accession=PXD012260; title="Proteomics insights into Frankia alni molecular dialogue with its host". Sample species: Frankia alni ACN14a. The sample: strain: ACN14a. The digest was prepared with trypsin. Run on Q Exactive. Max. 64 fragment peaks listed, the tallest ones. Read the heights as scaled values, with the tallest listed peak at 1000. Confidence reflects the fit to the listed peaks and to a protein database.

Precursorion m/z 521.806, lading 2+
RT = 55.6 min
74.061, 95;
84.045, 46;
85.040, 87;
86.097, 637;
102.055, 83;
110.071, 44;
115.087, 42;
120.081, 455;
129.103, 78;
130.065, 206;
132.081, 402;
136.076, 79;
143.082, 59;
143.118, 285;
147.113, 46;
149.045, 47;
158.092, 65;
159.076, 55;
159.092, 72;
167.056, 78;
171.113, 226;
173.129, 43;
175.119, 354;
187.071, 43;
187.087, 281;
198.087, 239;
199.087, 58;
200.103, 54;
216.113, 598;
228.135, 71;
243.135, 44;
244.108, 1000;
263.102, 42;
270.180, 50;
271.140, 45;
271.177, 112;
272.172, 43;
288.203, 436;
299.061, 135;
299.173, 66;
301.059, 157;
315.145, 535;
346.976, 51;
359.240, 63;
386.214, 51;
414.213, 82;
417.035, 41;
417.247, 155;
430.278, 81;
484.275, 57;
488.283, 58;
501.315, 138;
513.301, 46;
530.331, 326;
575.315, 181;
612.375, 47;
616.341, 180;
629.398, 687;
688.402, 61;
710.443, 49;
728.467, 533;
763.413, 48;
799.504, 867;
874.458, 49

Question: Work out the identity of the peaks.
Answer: 175.119 y1 +R | 288.203 y2 +L | 417.247 y3 +E | 530.331 y4 +L | 629.398 y5 +V | 728.467 y6 +V | 799.504 y7 +A | 244.108 b2 +GW | 315.145 b3 +A | 414.213 b4 +V | 158.092 y1-NH3 | 271.177 y2-NH3 | 612.375 y5-NH3 | 216.113 a2 | 143.118 internal AV-CO | 171.113 internal AV | 243.135 internal LE | 270.180 internal AVV | 84.045 imm E-H2O | 86.097 imm L/I | 102.055 imm E | 159.092 imm W

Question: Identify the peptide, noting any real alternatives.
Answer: GWAVVLELR [very strong, 99%]

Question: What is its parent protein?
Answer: DUF3616 domain-containing protein (FRAAL2348, Q0RN92), residues 231 to 239.